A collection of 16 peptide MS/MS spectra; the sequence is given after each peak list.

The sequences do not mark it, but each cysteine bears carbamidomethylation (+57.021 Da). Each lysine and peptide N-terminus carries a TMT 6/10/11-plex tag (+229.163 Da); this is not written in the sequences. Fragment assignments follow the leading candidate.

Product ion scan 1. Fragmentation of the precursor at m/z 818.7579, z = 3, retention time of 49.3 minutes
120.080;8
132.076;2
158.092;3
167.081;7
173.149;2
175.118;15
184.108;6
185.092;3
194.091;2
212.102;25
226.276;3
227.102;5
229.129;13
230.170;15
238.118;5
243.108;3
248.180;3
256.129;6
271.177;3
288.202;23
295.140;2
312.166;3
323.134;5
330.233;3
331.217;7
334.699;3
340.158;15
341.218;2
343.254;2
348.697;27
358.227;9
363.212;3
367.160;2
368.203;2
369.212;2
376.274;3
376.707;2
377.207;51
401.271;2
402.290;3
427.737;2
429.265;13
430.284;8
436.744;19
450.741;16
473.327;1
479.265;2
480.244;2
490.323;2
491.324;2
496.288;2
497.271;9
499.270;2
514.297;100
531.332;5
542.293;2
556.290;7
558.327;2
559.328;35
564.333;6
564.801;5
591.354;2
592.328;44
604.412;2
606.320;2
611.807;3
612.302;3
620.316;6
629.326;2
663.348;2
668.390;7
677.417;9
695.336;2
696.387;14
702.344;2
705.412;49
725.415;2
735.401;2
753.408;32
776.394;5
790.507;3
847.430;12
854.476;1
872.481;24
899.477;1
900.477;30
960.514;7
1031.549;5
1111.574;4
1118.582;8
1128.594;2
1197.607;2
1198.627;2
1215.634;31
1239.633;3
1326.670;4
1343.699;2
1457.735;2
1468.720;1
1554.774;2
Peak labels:
ion	m/z
y4	514.297
b5(2+)	377.207
b3	559.328
b5	753.408
y11	1215.634
b6	900.477
b4(2+)	348.697
internal PN	212.102
a6	872.481
y2	288.202
b6(2+)	450.741
whole tag	230.170
internal PNQ	340.158
y1	175.118
b4	696.387
y7	847.430
y4-NH3	497.271
imm(F)	120.080
b2	430.284
y10	1118.582
b8(2+)	556.290
b1	331.217
y8	960.514
a4	668.390
internal PS-H2O	167.081
b9(2+)	620.316
internal PN-CO	184.108
internal PSA	256.129
y6	776.394
y9	1031.549
a3	531.332
internal PE	227.102
internal PSA-H2O	238.118
b8	1111.574
y12-NH3	1326.670
y5-NH3	612.302
a2	402.290
y1-NH3	158.092
internal PS	185.092
b9-NH3(2+)	611.807
internal NQ	243.108
y2-NH3	271.177
b9	1239.633
y14	1554.774
a5	725.415
y13	1457.735
y5	629.326
y12-H2O(2+)	663.348
y4-H2O	496.288
b5-H2O	735.401
internal PSAL	369.212
y12	1343.699
b7(2+)	499.270
b5-H2O(2+)	368.203
Suggested sequence: TVEHGFPNQPSALAFDPELR (prob. 0.99)
Formula: C108[13C]4H169N28[15N]O33

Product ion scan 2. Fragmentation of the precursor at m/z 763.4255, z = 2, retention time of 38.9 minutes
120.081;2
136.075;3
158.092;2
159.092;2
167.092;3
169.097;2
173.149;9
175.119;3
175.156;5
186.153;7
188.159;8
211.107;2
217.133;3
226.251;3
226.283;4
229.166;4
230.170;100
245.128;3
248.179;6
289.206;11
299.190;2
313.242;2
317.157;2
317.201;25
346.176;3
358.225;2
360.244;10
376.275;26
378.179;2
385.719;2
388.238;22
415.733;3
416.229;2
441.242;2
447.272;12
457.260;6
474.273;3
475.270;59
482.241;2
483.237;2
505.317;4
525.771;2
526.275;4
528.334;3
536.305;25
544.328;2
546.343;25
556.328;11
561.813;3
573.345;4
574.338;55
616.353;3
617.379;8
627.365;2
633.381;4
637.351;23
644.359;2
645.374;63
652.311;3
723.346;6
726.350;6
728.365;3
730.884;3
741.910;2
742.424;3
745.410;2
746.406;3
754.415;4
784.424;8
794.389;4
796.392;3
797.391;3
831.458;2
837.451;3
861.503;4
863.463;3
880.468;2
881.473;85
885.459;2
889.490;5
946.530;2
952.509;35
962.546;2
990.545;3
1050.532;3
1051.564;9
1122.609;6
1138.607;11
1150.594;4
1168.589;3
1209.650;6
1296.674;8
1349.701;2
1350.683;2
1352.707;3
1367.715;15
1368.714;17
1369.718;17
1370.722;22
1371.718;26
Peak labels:
ion	m/z
whole tag	230.170
y5	881.473
b5	645.374
b3	475.270
b4	574.338
y6	952.509
y1	376.275
a4	546.343
b1	317.201
y2	536.305
y3	637.351
b2	388.238
a3	447.272
b4-H2O	556.328
y8	1138.607
a1	289.206
a2	360.244
y7	1051.564
y4	784.424
a5	617.379
y9	1209.650
b3-H2O	457.260
b7	889.490
a7	861.503
prec-H2O(2+)	754.415
y5-H2O	863.463
b8	990.545
internal PF-CO	217.133
b6	742.424
internal PF	245.128
internal PFT	346.176
imm(F)	120.081
internal AP	169.097
y5(2+)	441.242
b5-H2O	627.365
a8	962.546
Suggested sequence: SASVAPFTCK (prob. 0.99)
Formula: C62[13C]8H114N14[15N]2O19S

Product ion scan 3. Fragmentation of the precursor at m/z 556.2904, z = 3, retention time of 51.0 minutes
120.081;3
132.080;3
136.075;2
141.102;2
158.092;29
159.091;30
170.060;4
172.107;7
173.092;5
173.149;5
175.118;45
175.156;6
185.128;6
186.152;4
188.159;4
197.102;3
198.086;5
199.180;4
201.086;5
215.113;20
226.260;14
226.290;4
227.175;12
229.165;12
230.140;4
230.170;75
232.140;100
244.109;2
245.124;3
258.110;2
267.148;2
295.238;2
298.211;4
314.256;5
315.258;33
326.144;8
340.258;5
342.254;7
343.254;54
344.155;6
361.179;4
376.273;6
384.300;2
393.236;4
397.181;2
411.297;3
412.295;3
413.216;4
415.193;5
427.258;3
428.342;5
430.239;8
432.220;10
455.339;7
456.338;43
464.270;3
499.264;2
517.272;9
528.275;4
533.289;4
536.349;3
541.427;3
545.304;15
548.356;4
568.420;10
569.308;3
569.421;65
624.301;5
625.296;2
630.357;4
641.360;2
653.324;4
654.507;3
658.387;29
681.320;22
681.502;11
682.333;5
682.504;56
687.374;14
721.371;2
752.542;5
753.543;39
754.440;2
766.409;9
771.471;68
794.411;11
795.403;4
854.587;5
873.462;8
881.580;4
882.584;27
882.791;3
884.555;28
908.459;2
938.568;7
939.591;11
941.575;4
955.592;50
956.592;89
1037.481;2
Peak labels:
ion	m/z
whole tag	230.170
y1	175.118
imm(W)	159.091
y1-NH3	158.092
b4	681.320
y7	687.374
b5	794.411
y5	517.272
a5	766.409
y4	430.239
y8	873.462
b3	624.301
b1	393.236
y6	630.357
y4-NH3	413.216
a4	653.324
b2	464.270
y2-NH3	245.124
imm(Y)	136.075
y5-H2O	499.264
Suggested sequence: YACGLWGLSPASR (prob. 0.99)
Formula: C72[13C]4H116N19[15N]O20S

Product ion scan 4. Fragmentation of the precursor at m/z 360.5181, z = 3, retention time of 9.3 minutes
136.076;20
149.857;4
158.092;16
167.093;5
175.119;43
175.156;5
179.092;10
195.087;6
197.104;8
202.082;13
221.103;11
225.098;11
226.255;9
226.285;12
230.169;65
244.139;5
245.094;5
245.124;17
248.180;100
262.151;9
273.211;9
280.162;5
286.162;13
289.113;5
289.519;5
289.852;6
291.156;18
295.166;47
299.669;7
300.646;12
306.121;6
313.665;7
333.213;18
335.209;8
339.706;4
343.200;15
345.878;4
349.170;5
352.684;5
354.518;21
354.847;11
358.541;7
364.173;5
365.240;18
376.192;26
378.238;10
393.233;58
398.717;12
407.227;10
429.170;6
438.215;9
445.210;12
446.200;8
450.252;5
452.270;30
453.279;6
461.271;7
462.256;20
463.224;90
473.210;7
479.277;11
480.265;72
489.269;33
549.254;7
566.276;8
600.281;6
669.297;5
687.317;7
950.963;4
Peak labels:
ion	m/z
y4	463.224
b2	480.265
whole tag	230.169
b1	393.233
y1	175.119
a2	452.270
y3	376.192
prec-H2O(3+)	354.518
b2-H2O	462.256
imm(Y)	136.076
a1	365.240
y2-NH3	245.124
y1-NH3	158.092
internal SN	202.082
y4-H2O	445.210
y5(2+)	300.646
prec-NH3(3+)	354.847
internal SH	225.098
y2	262.151
internal SH-CO	197.104
y4-NH3	446.200
y6	687.317
y5	600.281
internal SNS	289.113
b4(2+)	352.684
y2-H2O	244.139
Suggested sequence: YSHSNSR (prob. 0.99)
Formula: C42[13C]4H71N14[15N]O15

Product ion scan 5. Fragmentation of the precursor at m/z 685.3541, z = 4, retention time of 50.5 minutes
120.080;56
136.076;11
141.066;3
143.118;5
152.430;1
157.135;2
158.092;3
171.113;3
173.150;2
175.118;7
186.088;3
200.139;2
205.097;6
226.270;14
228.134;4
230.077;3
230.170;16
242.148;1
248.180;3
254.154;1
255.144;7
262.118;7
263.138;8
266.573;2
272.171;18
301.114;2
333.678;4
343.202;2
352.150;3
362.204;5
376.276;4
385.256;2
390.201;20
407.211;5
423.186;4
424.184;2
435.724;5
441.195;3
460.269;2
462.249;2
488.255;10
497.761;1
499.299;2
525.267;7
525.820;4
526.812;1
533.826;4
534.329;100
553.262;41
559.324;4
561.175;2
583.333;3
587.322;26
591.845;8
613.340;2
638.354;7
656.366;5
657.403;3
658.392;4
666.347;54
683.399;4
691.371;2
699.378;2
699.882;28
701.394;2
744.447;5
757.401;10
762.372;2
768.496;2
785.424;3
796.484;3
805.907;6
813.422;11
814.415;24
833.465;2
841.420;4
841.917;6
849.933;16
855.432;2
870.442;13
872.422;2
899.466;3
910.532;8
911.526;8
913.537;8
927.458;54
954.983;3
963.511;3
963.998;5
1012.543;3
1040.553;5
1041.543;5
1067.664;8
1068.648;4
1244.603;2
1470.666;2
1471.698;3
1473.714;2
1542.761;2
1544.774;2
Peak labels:
ion	m/z
y7(2+)	534.329
imm(F)	120.080
b3	666.347
b6	927.458
b2	553.262
y10(2+)	699.882
y12(2+)	814.415
b1	390.201
y2	272.171
whole tag	230.170
y13(2+)	849.933
b5	870.442
imm(Y)	136.076
b4	813.422
y11(2+)	757.401
y7	1067.664
y8(2+)	591.845
y2-NH3	255.144
a2	525.267
a3	638.354
internal FGG	262.118
y1	175.118
internal FG	205.097
y13-NH3(2+) iso1	841.917
y12-NH3(2+)	805.907
y9(2+)	656.366
b7	1040.553
a1	362.204
internal GL-CO	143.118
internal PKNN	683.399
y13-NH3(2+)	841.420
internal NI	228.134
y7-NH3(2+)	525.820
a7	1012.543
y16-NH3(2+)	954.983
internal ND	230.077
internal AN	186.088
y1-NH3	158.092
a6	899.466
internal GL	171.113
internal PKNNI	796.484
a4	785.424
y8-NH3(2+)	583.333
y5	613.340
internal NI-CO	200.139
y3	385.256
y4	499.299
y10-NH3(2+)	691.371
internal AND	301.114
internal GLA	242.148
Suggested sequence: CYLFGGLANDSEDPKNNIPR (prob. 0.99)
Formula: C114[13C]8H190N30[15N]2O37S

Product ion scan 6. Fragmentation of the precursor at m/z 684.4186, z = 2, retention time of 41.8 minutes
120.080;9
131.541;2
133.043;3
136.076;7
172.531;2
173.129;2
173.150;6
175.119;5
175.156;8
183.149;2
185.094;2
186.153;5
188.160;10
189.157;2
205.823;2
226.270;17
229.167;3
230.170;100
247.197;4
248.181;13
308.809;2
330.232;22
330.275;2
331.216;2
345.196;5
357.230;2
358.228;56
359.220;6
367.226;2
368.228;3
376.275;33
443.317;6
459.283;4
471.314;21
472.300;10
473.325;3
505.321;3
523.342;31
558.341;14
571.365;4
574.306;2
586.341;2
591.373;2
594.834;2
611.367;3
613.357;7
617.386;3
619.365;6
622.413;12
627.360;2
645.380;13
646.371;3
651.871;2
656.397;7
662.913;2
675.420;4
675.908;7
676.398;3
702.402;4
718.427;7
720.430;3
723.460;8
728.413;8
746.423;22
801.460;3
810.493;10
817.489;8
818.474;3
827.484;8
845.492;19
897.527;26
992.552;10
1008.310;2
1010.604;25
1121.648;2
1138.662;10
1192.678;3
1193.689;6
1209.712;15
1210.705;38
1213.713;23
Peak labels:
ion	m/z
whole tag	230.170
b1	358.228
y1	376.275
y2	523.342
y6	897.527
y7	1010.604
a1	330.232
b5	746.423
b2	471.314
b6	845.492
b3	558.341
b4	645.380
y3	622.413
b7	992.552
y5	810.493
imm(F)	120.080
y4	723.460
b6-H2O	827.484
b5-H2O	728.413
a5	718.427
prec-NH3(2+)	675.908
a2	443.317
prec-H2O(2+)	675.420
b4-H2O	627.360
Suggested sequence: QLSSTVFK (prob. 0.99)
Formula: C57[13C]8H108N12[15N]2O17

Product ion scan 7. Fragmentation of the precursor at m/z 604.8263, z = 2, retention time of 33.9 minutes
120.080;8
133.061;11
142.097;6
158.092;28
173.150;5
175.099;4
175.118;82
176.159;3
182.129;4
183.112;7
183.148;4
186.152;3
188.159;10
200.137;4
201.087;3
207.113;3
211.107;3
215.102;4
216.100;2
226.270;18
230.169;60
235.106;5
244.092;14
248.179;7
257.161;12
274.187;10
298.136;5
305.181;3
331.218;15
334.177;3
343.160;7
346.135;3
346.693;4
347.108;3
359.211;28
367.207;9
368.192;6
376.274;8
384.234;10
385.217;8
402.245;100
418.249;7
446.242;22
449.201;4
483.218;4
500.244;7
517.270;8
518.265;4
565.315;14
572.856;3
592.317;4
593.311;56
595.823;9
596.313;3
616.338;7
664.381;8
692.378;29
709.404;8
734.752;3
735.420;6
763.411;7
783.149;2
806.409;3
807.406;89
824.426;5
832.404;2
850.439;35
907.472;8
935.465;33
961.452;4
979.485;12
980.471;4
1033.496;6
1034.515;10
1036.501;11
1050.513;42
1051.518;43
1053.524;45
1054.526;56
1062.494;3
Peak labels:
ion	m/z
y3	402.245
b5	807.406
y1	175.118
whole tag	230.169
b3	593.311
y7	850.439
b6	935.465
b4	692.378
b1	359.211
y1-NH3	158.092
b2	446.242
a1	331.218
internal DQ	244.092
a3	565.315
y2-NH3	257.161
y3-H2O	384.234
y2	274.187
prec-H2O(2+)	595.823
y3-NH3	385.217
a6	907.472
a4	664.381
imm(F)	120.080
y4	517.270
y6	763.411
y5	616.338
internal VDQ	343.160
y4-NH3	500.244
a2	418.249
internal SF	235.106
internal VD	215.102
internal SFVD	449.201
prec-NH3(2+)	596.313
internal SFV	334.177
internal SF-CO	207.113
Suggested sequence: ESFVDQVR (prob. 0.99)
Formula: C50[13C]4H86N13[15N]O17

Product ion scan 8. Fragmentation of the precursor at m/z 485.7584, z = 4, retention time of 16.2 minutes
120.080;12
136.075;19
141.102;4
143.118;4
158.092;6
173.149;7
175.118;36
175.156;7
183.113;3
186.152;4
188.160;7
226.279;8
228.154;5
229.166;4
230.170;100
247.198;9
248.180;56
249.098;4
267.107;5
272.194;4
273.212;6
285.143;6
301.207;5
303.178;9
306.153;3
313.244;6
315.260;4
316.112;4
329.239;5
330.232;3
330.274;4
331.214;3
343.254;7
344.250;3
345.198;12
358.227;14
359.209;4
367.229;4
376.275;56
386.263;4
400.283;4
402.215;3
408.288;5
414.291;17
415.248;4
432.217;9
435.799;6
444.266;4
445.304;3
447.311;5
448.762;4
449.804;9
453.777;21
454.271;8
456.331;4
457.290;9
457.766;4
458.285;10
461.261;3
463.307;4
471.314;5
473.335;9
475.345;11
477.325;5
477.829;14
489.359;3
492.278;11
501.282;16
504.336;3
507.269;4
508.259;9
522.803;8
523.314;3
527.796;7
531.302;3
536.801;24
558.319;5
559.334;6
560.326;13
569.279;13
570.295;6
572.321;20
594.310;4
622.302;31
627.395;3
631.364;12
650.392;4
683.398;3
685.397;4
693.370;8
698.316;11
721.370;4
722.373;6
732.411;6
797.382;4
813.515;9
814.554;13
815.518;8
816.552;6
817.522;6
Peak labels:
ion	m/z
whole tag	230.170
y1	175.118
b9(2+)	536.801
b10(2+)	572.321
b8(2+)	501.282
y4	569.279
b8-H2O(2+)	492.278
y5	698.316
y3	432.217
y2	303.178
b9-H2O(2+)	527.796
y1-NH3	158.092
y4(2+)	285.143
b7-H2O(2+)	448.762
y6	797.382
b7(2+)	457.766
Suggested sequence: RPASVSSSAAVEHEQR (prob. 0.99)
Formula: C77[13C]4H135N26[15N]O28

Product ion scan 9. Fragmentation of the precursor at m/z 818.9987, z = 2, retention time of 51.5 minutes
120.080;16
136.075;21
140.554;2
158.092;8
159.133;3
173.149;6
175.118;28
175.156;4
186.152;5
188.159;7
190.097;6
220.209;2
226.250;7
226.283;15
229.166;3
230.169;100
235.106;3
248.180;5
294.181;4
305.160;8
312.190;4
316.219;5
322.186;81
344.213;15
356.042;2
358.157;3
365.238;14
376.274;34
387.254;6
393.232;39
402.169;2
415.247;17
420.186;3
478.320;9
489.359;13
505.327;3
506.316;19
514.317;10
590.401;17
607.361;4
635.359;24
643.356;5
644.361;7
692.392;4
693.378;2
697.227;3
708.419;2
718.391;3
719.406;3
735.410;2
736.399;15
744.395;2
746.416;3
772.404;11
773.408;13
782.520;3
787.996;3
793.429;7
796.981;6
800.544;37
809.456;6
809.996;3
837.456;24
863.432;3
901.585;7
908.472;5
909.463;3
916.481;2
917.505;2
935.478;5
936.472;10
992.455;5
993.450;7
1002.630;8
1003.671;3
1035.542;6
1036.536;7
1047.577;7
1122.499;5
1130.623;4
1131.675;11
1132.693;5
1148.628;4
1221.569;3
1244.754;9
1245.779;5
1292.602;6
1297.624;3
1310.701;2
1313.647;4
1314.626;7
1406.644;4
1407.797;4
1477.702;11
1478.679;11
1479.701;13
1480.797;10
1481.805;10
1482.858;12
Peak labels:
ion	m/z
whole tag	230.169
b1	393.232
y5	800.544
y1	376.274
b3	635.359
b5	837.456
imm(Y)	136.075
b2	506.316
y3	590.401
b4	736.399
a1	365.238
y2	489.359
y8	1131.675
y9	1244.754
a2	478.320
y7	1002.630
b7	1047.577
y6	901.585
a5	809.456
b8-H2O	1130.623
internal TPL-H2O	294.181
a3	607.361
internal TPL	312.190
b8	1148.628
b4-H2O	718.391
prec-H2O(2+)	809.996
y5-H2O	782.520
b6-H2O	916.481
Suggested sequence: YIETTPLTIK (prob. 0.99)
Formula: C71[13C]8H131N13[15N]2O21

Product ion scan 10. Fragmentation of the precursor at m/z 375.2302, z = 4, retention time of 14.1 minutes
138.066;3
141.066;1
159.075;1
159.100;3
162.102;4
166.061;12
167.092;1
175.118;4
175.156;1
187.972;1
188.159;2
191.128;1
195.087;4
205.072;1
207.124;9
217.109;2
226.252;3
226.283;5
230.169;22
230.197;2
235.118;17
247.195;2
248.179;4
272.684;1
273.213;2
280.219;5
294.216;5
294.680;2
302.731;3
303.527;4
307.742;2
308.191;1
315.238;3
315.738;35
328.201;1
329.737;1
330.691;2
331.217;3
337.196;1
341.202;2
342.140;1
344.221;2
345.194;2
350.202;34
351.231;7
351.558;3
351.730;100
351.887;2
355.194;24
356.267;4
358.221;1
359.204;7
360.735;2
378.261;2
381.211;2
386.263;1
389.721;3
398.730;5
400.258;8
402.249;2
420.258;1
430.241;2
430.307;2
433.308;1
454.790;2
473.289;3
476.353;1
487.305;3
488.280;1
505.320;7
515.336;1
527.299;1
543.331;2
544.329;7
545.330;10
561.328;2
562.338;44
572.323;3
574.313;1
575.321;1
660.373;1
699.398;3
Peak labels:
ion	m/z
b2(2+)	351.730
y3	562.338
y4(2+)	350.202
whole tag	230.169
internal PH	235.118
internal PH-CO	207.124
b3(2+)	400.258
y2	505.320
y3-H2O	544.329
y5(2+)	398.730
b1(2+)	294.216
internal HG	195.087
y5-H2O(2+)	389.721
y4	699.398
y2-H2O	487.305
y4-H2O(2+)	341.202
internal HG-CO	167.092
Suggested sequence: KDPHGEK (prob. 0.99)
Formula: C58[13C]12H115N14[15N]3O18

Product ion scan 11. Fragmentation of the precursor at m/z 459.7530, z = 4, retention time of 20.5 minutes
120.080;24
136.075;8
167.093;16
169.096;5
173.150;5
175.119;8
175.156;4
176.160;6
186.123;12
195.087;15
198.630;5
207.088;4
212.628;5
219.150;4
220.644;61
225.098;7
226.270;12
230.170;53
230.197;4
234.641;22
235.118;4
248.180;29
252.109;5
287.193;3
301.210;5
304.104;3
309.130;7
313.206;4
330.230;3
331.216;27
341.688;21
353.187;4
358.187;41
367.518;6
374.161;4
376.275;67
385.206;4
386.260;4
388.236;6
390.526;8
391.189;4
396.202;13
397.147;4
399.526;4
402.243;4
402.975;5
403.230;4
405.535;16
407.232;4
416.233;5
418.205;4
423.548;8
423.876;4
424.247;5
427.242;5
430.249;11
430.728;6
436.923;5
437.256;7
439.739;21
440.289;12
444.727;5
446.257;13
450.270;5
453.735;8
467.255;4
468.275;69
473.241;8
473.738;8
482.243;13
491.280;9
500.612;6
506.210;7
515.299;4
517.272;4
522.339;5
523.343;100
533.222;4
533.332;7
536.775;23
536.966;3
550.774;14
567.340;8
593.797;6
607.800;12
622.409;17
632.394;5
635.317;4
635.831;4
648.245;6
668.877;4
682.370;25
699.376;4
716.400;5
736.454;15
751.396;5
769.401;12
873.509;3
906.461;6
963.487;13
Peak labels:
ion	m/z
y2	523.343
b2	468.275
y1	376.275
whole tag	230.170
b1	331.216
b4	682.370
imm(F)	120.080
b2(2+)	234.641
b4(2+)	341.688
y3	622.409
b9(3+)	405.535
internal HG-CO	167.093
y4	736.454
internal HG	195.087
b8(2+)	550.774
b7(2+)	482.243
b7	963.487
b9(2+)	607.800
b5	769.401
b7-H2O(2+) iso1	473.738
b6(2+)	453.735
b7-H2O(2+)	473.241
b3	567.340
internal GHN	309.130
y5(2+)	437.256
internal SH	225.098
b6	906.461
b8(3+)	367.518
b2-H2O	450.270
internal HN	252.109
b6-H2O(2+)	444.727
b5-H2O	751.396
internal SH-H2O	207.088
internal DSHG	397.147
b5(2+)	385.206
y5	873.509
Suggested sequence: THVDSHGHNVFK (prob. 0.99)
Formula: C76[13C]8H128N22[15N]2O22

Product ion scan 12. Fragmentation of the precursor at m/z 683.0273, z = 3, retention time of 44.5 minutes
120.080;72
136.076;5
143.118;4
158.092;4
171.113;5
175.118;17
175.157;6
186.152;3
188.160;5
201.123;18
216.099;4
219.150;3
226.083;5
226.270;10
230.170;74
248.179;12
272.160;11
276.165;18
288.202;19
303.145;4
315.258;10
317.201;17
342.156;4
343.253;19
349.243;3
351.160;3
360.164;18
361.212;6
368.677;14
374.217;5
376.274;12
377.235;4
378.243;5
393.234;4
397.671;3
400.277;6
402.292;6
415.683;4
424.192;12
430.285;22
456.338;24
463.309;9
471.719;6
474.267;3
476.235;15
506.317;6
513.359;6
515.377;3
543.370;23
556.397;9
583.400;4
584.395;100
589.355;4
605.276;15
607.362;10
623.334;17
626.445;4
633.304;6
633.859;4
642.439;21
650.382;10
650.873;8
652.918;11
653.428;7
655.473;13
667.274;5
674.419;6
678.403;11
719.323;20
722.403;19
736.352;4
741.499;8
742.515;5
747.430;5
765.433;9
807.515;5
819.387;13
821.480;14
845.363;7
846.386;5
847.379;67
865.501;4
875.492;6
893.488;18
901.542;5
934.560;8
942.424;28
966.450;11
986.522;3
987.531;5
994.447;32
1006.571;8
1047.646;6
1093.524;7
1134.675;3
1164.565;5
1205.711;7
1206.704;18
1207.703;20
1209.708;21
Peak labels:
ion	m/z
whole tag	230.170
y8	942.424
b6	893.488
y2	276.165
y1	175.118
b4	678.403
b3	607.362
b5	765.433
b7	1006.571
y7	845.363
b2	506.317
b6-H2O	875.492
y8(2+)	471.719
b5-H2O	747.430
imm(Y)	136.076
b1	393.234
b3-H2O	589.355
a6	865.501
y1-NH3	158.092
Suggested sequence: YLTASQLVPPDNQDTR (prob. 0.90)
Formula: C86[13C]4H144N23[15N]O30

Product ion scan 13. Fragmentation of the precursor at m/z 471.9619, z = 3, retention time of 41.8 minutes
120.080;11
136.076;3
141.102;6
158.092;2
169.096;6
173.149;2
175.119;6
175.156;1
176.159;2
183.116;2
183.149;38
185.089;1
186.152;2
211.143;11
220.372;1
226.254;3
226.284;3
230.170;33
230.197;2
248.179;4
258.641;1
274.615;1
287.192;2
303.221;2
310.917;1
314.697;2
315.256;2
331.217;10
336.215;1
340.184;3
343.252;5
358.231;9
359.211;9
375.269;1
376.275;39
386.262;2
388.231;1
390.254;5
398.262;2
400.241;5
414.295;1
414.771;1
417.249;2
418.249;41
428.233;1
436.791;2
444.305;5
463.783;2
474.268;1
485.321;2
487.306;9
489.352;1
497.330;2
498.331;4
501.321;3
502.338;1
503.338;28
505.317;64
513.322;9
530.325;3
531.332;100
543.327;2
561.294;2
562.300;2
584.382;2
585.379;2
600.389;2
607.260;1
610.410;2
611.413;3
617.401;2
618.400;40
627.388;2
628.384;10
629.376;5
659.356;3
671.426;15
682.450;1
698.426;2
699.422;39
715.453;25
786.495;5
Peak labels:
ion	m/z
b3	531.332
y2	505.317
b2	418.249
y3	618.400
b5	699.422
y1	376.275
internal IP-CO	183.149
whole tag	230.170
a3	503.338
y4	715.453
a5	671.426
internal IP	211.143
b4	628.384
b1	331.217
y4(2+)	358.231
b3-H2O	513.322
y2-H2O	487.306
internal PA-CO	141.102
internal PA	169.096
y5	786.495
b2-H2O	400.241
a2	390.254
internal PLE	340.184
y3-H2O	600.389
a1	303.221
y4-NH3	698.426
Suggested sequence: TSIPAPLEK (prob. 0.99)
Formula: C59[13C]8H114N12[15N]2O18

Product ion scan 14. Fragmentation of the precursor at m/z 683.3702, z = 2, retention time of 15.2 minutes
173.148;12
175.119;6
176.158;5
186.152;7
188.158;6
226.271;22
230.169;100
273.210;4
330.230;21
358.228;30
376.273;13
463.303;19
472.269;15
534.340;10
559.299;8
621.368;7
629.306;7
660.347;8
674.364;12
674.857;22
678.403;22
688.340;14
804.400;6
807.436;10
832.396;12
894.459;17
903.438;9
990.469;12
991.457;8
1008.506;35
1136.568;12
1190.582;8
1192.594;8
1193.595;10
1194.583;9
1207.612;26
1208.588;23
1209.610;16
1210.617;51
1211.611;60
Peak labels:
ion	m/z
whole tag	230.169
y8	1008.506
b1	358.228
prec-NH3(2+)	674.857
y5	678.403
a1	330.230
y2	463.303
y7	894.459
b2	472.269
b4	688.340
y1	376.273
prec-H2O(2+)	674.364
b8	990.469
b6	832.396
y6	807.436
y3	534.340
b7	903.438
a4	660.347
b3	559.299
y4	621.368
a6	804.400
Suggested sequence: QNSEGSASK (prob. 0.99)
Formula: C50[13C]8H98N14[15N]2O21

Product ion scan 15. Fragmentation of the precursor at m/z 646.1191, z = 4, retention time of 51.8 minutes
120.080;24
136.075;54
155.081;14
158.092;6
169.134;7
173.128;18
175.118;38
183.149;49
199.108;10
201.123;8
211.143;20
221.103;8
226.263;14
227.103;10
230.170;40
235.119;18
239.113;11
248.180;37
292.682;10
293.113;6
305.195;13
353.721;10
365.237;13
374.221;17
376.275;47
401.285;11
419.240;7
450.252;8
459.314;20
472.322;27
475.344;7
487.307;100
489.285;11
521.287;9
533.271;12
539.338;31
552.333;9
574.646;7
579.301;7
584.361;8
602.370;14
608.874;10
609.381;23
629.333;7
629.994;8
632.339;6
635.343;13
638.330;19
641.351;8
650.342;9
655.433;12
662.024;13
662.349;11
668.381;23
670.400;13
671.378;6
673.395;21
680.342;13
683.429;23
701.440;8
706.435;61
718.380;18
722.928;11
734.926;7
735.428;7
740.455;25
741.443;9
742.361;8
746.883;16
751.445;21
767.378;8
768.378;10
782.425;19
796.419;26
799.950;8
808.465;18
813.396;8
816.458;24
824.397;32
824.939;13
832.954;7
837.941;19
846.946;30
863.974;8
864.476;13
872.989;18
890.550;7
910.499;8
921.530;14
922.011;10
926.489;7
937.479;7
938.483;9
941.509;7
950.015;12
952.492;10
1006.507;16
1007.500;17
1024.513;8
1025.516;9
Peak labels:
ion	m/z
b3	487.307
whole tag	230.170
y1	175.118
b6	740.455
b5	683.429
y9(2+)	673.395
y11(2+)	751.445
a3	459.314
y12(2+)	808.465
y13(2+)	872.989
b2	374.221
y13-NH3(2+)	864.476
a5	655.433
y15(2+)	950.015
y3	401.285
y10(2+)	722.928
y8(2+)	608.874
y7(2+)	552.333
y13-H2O(2+)	863.974
b4	584.361
y12-NH3(2+)	799.950
y5-H2O	641.351
y15-NH3(2+)	941.509
y1-NH3	158.092
Suggested sequence: SGLPVGPENGVELSKEELIR (prob. 0.99)
Formula: C108[13C]8H195N27[15N]2O36

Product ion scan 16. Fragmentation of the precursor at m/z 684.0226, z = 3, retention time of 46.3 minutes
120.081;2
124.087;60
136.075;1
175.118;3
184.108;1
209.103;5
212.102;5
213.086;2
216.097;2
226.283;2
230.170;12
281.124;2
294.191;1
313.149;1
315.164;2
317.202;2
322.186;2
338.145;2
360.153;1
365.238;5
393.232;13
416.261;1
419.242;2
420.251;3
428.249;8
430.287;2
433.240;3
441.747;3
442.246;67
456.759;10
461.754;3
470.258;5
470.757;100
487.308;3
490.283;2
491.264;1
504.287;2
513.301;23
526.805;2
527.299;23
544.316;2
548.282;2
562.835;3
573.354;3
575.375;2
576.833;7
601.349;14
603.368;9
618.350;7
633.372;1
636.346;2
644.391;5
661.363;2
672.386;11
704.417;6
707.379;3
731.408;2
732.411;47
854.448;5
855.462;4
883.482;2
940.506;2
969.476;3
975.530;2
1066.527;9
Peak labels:
ion	m/z
b4	601.349
whole tag	230.170
b5	672.386
y8	1066.527
y6	854.448
a5	644.391
b3	487.308
y1	175.118
y7	969.476
y5	707.379
a4	573.354
b1	317.202
b7	883.482
b2	430.287
y4	544.316
imm(F)	120.081
imm(Y)	136.075
y3	416.261
Suggested sequence: SLGNAPNTPDFYQQLR (prob. 0.99)
Formula: C88[13C]4H141N24[15N]O28

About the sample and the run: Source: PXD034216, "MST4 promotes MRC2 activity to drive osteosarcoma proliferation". Biological source: Homo sapiens. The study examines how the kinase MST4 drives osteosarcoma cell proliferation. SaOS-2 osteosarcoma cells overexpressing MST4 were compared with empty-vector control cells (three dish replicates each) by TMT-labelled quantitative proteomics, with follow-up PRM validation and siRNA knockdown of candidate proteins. Sample conditions: strain: SaOS-2; material: osteosarcoma cells; tmt mix: MST4 overexpression and empty vector control, three replicates each. The peptides result from digestion with trypsin. Acquisition: HCD on Orbitrap Fusion.